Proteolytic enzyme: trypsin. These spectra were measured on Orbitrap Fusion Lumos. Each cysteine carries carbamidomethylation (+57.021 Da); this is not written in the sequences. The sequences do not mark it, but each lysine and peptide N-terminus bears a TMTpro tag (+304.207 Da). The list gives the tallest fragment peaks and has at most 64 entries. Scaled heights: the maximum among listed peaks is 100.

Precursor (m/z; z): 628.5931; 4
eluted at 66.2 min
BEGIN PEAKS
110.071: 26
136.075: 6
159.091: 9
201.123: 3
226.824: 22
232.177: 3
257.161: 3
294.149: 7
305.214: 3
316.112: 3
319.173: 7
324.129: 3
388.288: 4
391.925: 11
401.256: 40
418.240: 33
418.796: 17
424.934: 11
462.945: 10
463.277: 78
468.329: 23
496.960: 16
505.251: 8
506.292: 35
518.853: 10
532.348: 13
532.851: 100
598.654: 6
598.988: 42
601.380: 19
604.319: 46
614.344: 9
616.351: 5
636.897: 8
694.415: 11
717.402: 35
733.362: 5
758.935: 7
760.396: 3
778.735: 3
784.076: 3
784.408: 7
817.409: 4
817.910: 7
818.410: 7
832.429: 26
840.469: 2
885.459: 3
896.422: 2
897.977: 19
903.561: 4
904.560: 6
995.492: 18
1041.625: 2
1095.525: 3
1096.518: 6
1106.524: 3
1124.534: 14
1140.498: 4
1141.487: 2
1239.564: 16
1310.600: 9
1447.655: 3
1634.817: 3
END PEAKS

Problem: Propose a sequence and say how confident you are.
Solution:
- VKVEHADEYDLWGSRV (0.99)

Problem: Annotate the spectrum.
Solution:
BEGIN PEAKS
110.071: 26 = imm H
136.075: 6 = imm Y
159.091: 9 = imm W
201.123: 3 = unknown
226.824: 22 = unknown
232.177: 3 = unknown
257.161: 3 = y(2)-NH3
294.149: 7 = y(5)-NH3²⁺
305.214: 3 = cleaved tag
316.112: 3 = internal ADE
319.173: 7 = unknown
324.129: 3 = internal HAD
388.288: 4 = unknown
391.925: 11 = unknown
401.256: 40 = b(5)³⁺
418.240: 33 = y(4)
418.796: 17 = b(2)²⁺
424.934: 11 = b(6)³⁺
462.945: 10 = unknown
463.277: 78 = b(7)³⁺
468.329: 23 = b(3)²⁺
496.960: 16 = unknown
505.251: 8 = unknown
506.292: 35 = b(8)³⁺
518.853: 10 = unknown
532.348: 13 = unknown
532.851: 100 = b(4)²⁺
598.654: 6 = unknown
598.988: 42 = b(10)³⁺
601.380: 19 = b(5)²⁺
604.319: 46 = y(5)
614.344: 9 = unknown
616.351: 5 = unknown
636.897: 8 = b(6)²⁺
694.415: 11 = b(7)²⁺
717.402: 35 = y(6)
733.362: 5 = unknown
758.935: 7 = b(8)²⁺
760.396: 3 = unknown
778.735: 3 = unknown
784.076: 3 = unknown
784.408: 7 = unknown
817.409: 4 = unknown
817.910: 7 = unknown
818.410: 7 = unknown
832.429: 26 = y(7)
840.469: 2 = b(9)²⁺
885.459: 3 = unknown
896.422: 2 = unknown
897.977: 19 = b(10)²⁺
903.561: 4 = unknown
904.560: 6 = unknown
995.492: 18 = y(8)
1041.625: 2 = unknown
1095.525: 3 = unknown
1096.518: 6 = unknown
1106.524: 3 = y(9)-H2O
1124.534: 14 = y(9)
1140.498: 4 = unknown
1141.487: 2 = unknown
1239.564: 16 = y(10)
1310.600: 9 = y(11)
1447.655: 3 = y(12)
1634.817: 3 = unknown
END PEAKS

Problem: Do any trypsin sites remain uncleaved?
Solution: Missed cleavage count: 2; located after K2 and R15.

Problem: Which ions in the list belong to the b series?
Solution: b2, b3, b4, b5, b6, b7, b8, b9 and b10.

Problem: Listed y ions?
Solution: y4, y5, y6, y7, y8, y9, y10, y11 and y12.

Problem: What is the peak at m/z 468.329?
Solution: You are looking at b(3)²⁺ at m/z 468.329, which corresponds to the first 3 residues (VKV), charge 2+.